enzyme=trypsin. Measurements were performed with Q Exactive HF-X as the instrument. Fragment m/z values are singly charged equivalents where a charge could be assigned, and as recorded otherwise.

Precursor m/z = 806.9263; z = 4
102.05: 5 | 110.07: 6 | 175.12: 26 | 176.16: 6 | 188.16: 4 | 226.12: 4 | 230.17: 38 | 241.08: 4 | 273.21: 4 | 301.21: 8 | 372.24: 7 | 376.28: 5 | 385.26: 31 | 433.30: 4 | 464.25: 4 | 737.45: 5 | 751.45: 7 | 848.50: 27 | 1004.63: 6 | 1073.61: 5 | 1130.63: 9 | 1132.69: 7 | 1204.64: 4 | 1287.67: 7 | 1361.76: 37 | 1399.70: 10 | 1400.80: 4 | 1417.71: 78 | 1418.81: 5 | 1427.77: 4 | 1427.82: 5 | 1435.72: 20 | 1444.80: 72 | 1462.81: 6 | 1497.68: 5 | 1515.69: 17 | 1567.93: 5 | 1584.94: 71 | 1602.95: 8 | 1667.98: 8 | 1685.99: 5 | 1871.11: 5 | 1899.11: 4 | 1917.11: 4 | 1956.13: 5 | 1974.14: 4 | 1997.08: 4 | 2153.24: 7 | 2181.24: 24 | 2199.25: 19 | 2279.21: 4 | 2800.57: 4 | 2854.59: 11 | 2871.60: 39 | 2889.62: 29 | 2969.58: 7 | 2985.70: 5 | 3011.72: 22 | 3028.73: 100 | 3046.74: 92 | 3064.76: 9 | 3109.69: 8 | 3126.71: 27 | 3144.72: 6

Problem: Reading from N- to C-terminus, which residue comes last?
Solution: The residue is arginine (R).

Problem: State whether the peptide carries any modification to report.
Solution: Yes: a TMT 6/10/11-plex tag on the N-terminus, a TMT 6/10/11-plex tag on K5, phosphorylation on T9, a TMT 6/10/11-plex tag on K11 and phosphorylation on S19.

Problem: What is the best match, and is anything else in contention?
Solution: [+229.1629]-AAFQK[+229.1629]QNDT[+79.9663]PK[+229.1629]GPQPPTVS[+79.9663]PIR (90%); or [+229.1629]-AAFQK[+229.1629]QNDT[+79.9663]PK[+229.1629]GPQPPT[+79.9663]VSPIR (10%)
The peaks do not settle the modification site.

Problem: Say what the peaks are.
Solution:
b9-H3PO4: 1444.80
y13-H3PO4: 1584.94
cleaved tag: 230.17
b8: 1361.76
y3: 385.26
y8-H3PO4: 848.50
y1: 175.12
b14-H3PO4: 2181.24
y11-H3PO4: 1130.63
b1: 301.21
y7-H3PO4: 751.45
b6: 1132.69
b2: 372.24
b5: 1004.63
y10-H3PO4: 1073.61
internal PK[+229.1629]GPQ: 737.45
b12-H3PO4: 1956.13
a1: 273.21
b14: 2279.21
b11: 1997.08
b11-H3PO4: 1899.11